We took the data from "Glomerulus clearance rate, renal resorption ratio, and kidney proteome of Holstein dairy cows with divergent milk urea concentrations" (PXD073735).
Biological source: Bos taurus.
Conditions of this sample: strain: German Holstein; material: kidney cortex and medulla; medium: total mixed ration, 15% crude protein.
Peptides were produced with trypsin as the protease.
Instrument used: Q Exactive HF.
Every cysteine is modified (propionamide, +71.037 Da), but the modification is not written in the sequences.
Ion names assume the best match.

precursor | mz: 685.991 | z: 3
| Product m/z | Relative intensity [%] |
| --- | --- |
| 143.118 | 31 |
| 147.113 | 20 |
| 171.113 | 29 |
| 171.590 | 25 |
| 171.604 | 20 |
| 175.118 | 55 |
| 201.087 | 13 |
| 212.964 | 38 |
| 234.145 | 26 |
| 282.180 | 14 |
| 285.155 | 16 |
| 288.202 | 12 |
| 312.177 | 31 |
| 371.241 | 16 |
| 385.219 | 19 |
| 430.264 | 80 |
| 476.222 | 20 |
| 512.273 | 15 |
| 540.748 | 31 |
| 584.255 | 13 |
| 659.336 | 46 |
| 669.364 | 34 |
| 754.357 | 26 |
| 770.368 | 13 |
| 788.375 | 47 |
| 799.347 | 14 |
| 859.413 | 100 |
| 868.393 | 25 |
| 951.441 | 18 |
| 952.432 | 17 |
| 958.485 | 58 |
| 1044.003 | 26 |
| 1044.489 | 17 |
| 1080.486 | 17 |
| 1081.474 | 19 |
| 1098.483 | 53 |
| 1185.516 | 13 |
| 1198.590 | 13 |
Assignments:
a(2): 143.118
y(1): 147.113
b(2): 171.113
internal AE: 201.087
y(2): 234.145
y(4): 430.264
b(9)-H2O^2: 476.222
b(10)-H2O^2: 540.748
y(6): 659.336
b(7): 754.357
y(7)-H2O: 770.368
y(7): 788.375
y(8): 859.413
b(8): 868.393
b(9)-H2O: 951.441
y(9): 958.485
b(10)-H2O: 1080.486
b(10)-NH3: 1081.474
b(10): 1098.483
Candidate peptides:
#1 AVSMHEVNTEVAENDPVSK, near certain, 99%
Chemical formula: C85H138N24O33S; Bonds covered: 10 of 18; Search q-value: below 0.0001; From protein: Sodium/calcium exchanger 1 (SLC8A1, P48765); Protein positions: 387-405; Neutral mass: 2054.951 Da; Order not shown by the fragments: A1-V2, S3-V7, T9-E10, N14-D15, P16-V17